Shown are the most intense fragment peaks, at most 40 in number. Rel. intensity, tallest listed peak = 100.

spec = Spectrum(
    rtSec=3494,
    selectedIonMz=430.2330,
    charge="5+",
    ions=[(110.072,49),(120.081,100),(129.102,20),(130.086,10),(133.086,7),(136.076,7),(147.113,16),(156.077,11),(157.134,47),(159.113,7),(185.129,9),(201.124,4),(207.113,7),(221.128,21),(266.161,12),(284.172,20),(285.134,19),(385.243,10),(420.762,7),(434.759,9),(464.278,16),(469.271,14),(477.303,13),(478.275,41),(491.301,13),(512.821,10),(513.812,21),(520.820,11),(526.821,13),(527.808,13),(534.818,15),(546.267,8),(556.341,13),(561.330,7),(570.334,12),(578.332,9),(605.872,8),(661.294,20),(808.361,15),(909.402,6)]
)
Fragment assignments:
y1	147.11
y2	284.17
y4	546.27
y5	661.29
y6	808.36
y7	909.40
b2	185.13
b10++	491.30
b11++	526.82
b12++	570.33
y1-H2O	129.10
y1-NH3	130.09
y2-H2O	266.16
b12-H2O++	561.33
a2	157.13
int(VT)	201.12
int(FH)	285.13
H immonium	110.07
F immonium	120.08
Possible peptides:
- AIASRVRGAVASVTFDDFHK, 99%
Theoretical neutral mass: 2146.1283 Da; Precursor error: +0.1 ppm; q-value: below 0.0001; From protein: Major vault protein (Mvp, Q9EQK5); Position in protein: 574-593; Species: Mus musculus; Order taken from the database: A1-I2, A3-V10, D17-F18

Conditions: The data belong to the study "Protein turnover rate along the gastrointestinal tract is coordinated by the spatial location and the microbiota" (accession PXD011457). organism=Mus musculus. Conditions of this sample: fraction: SAX fraction pH 3. Protease for the digest: trypsin. Fragmentation type: HCD.